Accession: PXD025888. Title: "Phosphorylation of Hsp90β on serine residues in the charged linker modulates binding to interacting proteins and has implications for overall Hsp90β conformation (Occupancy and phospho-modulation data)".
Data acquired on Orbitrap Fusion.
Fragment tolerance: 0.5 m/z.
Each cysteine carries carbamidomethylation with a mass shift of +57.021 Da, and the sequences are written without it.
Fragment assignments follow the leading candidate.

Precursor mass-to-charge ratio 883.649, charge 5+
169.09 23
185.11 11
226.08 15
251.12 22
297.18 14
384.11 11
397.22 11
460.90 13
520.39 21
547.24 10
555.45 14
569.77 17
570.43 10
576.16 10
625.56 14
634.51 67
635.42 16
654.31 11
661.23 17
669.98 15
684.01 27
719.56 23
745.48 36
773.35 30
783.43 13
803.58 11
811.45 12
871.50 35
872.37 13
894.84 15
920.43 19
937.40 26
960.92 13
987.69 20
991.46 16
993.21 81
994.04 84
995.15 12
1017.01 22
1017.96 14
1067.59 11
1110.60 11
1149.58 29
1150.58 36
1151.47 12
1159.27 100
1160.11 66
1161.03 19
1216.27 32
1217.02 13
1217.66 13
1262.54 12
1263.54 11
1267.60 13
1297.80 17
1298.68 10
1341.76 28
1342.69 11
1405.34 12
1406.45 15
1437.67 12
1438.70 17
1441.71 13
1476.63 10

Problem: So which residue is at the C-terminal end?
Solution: Arginine [R].

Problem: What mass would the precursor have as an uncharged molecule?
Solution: The m/z less the proton mass (1.00728), all multiplied by 5, is 4413.209 Da.

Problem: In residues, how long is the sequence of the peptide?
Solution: It has 41 residues.

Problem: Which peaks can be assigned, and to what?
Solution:
ion	m/z
y_1	185.11
y_4	555.45
y_5	654.31
y_6	783.43
y_7	920.43
y_7++	460.90
y_8	991.46
y_10	1149.58
y_11	1262.54
y_13	1476.63
y_20++	1159.27
y_20+++	773.35
y_21++	1216.27
y_21+++	811.45
y_22++	1297.80
y_25++	1405.34
y_26+++	960.92
y_28+++	1017.01
b_2	251.12
b_8	871.50
b_10++	520.39
b_11++	569.77
b_12	1267.60
b_12++	634.51
b_13++	684.01
b_14	1437.67
b_14++	719.56
b_16++	803.58
y_25+++ or b_27+++	937.40
y_19++ or a_11	1110.60
b_8 13C	872.37
y_11 13C	1263.54

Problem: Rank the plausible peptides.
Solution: LHTK(+8)PSQAPAVEVAPAGASYNPSFEDHQTLLSAAHEVELQR(+10)
Probability: 99%

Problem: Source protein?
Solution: Ribosome biogenesis protein NOP53 (NOP53, Q9NZM5), residues 228 to 268.

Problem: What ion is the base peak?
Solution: m/z 1159.27, ion y_20++, the last 20 residues (PSFEDHQTLLSAAHEVELQR), charge 2+.

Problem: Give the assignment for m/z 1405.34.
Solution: The annotation at m/z 1405.34 is y_25++, which stands for the last 25 residues (GASYNPSFEDHQTLLSAAHEVELQR), charge 2+.

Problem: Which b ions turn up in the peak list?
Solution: b2, b8, b10, b11, b12, b13, b14 and b16.